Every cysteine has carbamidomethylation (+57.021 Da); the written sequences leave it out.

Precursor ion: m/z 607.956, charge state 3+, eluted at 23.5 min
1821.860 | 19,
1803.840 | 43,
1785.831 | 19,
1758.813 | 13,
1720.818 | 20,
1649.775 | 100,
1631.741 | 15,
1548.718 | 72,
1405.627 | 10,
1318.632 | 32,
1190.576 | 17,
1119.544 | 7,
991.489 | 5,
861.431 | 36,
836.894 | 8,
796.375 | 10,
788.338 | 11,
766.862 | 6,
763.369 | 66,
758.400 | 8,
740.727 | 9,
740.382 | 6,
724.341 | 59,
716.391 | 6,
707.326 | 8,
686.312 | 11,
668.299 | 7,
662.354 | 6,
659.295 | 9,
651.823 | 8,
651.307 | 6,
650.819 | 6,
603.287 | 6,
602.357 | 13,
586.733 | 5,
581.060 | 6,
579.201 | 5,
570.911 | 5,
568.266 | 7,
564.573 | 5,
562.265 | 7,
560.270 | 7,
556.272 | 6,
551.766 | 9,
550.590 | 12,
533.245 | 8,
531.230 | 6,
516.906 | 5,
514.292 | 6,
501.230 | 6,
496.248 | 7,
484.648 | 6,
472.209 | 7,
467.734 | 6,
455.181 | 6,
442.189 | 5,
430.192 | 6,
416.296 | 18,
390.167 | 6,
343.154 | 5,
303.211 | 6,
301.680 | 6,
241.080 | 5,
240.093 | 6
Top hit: TATTEQAQ[Deamidated]EVCADIRK
Probability correct: 35%
Measured neutral mass: 1820.846 Da
Annotation: 301.680 (y5++), 303.211 (y2+), 416.296 (y3+), 430.192 (internal-TEQA), 514.292 (y4-NH3+), 551.766 (y9-NH3++), 560.270 (y9++), 602.357 (y5+), 650.819 (y11-H2O++), 651.307 (y11-NH3++), 724.341 (y12++), 1119.544 (y9+), 1190.576 (y10+), 1318.632 (y11+), 1548.718 (y13+), 1631.741 (y14-H2O+), 1649.775 (y14+), 1720.818 (y15+), 1821.860 (precursor+)

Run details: Proteins were cut into peptides with trypsin.